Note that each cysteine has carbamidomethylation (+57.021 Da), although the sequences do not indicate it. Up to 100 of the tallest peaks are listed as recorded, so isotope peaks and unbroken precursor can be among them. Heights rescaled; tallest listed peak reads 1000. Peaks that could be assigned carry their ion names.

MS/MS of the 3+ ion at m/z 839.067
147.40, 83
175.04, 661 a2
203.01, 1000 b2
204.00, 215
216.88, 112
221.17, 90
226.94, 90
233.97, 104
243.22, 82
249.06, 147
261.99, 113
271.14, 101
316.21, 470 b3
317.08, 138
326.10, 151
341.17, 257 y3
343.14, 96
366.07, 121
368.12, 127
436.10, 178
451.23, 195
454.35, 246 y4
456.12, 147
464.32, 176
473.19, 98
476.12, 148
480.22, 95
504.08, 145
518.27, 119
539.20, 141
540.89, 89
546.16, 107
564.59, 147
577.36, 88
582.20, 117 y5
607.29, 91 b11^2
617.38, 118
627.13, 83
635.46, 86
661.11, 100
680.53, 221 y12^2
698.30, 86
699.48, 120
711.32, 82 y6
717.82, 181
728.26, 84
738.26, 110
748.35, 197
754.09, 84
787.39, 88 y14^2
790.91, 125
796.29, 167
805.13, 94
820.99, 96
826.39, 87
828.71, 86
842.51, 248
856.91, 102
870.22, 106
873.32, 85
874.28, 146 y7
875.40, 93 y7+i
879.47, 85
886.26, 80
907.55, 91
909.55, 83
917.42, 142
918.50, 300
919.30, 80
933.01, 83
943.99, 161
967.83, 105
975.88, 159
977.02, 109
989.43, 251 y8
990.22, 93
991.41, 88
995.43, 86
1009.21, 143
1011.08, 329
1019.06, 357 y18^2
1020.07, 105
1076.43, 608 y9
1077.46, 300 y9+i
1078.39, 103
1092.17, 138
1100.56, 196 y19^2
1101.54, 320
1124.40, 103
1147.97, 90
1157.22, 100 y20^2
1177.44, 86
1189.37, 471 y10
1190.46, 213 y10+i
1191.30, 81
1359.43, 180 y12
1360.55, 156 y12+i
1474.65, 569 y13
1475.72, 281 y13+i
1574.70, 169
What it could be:
#1 AMLYSDNFVDGLLSDYEQLHGK, probability 0.99
Chemical formula: C112H167N27O37S
Share of listed intensity explained: 43%
Bonds covered: 15 of 21
Precursor neutral mass: 2514.179 Da

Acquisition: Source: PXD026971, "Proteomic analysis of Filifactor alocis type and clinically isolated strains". The sample analysed here came from Filifactor alocis. The study compares the whole proteomes of a Filifactor alocis reference strain and nine clinical oral isolates by label-free quantification, in triplicate cultures per strain. Strains carrying the RTX toxin gene ftxA are compared with strains lacking it. Conditions of this sample: material: cells; medium: fastidious anaerobe agar; time: 3 days; extract: tryptic digest (PreOmics iST). Digestion enzyme: trypsin. Fragment spectra were generated by HCD and measured on Orbitrap Fusion. Fragments were measured at unit resolution, so match them within 0.5 m/z.